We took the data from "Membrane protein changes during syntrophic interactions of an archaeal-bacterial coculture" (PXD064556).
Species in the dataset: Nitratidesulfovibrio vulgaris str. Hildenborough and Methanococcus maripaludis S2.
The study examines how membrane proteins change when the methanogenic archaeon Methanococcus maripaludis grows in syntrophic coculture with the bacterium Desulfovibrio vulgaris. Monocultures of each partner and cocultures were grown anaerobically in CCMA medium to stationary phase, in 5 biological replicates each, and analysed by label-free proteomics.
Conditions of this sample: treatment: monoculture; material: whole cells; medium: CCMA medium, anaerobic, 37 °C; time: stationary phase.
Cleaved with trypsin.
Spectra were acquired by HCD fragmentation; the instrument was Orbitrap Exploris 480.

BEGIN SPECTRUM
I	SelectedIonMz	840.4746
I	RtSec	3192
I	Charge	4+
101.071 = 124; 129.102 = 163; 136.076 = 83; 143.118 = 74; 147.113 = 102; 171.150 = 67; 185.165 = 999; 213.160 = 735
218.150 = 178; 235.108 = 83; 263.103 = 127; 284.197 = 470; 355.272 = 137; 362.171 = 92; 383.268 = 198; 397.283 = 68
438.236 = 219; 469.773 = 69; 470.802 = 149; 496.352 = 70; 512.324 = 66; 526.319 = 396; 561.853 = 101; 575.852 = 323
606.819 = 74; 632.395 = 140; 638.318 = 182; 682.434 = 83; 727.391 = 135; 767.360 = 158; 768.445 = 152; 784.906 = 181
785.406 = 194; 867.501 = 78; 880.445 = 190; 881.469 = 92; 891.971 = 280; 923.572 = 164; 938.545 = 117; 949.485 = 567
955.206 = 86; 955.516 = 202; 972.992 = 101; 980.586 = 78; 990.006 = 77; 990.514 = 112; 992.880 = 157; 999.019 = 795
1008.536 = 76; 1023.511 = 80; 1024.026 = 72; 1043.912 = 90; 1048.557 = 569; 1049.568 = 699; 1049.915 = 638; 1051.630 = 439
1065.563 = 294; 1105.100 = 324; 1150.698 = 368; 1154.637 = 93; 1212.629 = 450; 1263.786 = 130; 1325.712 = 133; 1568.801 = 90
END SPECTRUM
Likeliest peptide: LVAVLNANKQVLVVDTLDQIFGKLEAEGYAK (99%)
Chemical formula: C153H252N38O46
Calculated mass: 3357.8548 Da
Residues the ladder does not order: L1-V2, N6-K9, T16-L17, A26-E27, G28-Y29
Ions assigned: 101.071 is immonium Q, 129.102 is y1-H2O, 136.076 is immonium Y, 147.113 is y1, 185.165 is a2, 213.160 is b2, 218.150 is y2, 235.108 is int YA, 284.197 is b3, 355.272 is a4, 383.268 is b4, 438.236 is y4, 496.352 is b5, 526.319 is b10²⁺, 575.852 is b11²⁺, 606.819 is y11²⁺, 632.395 is b12²⁺, 638.318 is y6, 727.391 is y13²⁺, 767.360 is y7, 784.906 is y14²⁺, 785.406 is y14²⁺ iso1, 880.445 is y8, 891.971 is y16²⁺, 923.572 is b9, 949.485 is y17²⁺, 990.006 is y18-H2O²⁺, 990.514 is y18-H2O²⁺ iso1, 992.880 is y27³⁺, 999.019 is y18²⁺, 1008.536 is y9, 1048.557 is y19²⁺, 1051.630 is b10, 1065.563 is y10, 1105.100 is y20²⁺, 1150.698 is b11, 1154.637 is y21²⁺, 1212.629 is y11, 1263.786 is b12, 1325.712 is y12, 1568.801 is y14